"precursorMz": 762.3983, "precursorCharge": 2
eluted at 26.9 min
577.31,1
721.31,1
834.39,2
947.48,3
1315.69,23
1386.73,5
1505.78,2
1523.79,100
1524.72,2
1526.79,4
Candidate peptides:
#1 HAPTGIIIENSESR | 0.90
PTMs: none; Calculated mass: 1522.7740 Da; Precursor mass error: +5.3 ppm; Bond coverage: 5 of 13; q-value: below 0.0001; From protein: Peptide chain release factor 2 (prfB, A0A3M7THS0); Observed mass: 1522.782 Da; Order not shown by the fragments: P3-I6, E9-R14
Ions assigned: 1523.79 precursor, 1315.69 y12, 1386.73 y13, 947.48 y8, 834.39 y7, 721.31 y6, 577.31 b6

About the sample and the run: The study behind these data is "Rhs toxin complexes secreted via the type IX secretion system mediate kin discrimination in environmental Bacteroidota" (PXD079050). Organism of origin: Chryseobacterium nematophagum. Conditions of this sample: material: culture supernatant (secreted proteins); time: overnight culture; extract: TCA precipitation. Digestion enzyme: trypsin. Instrument of acquisition: timsTOF HT.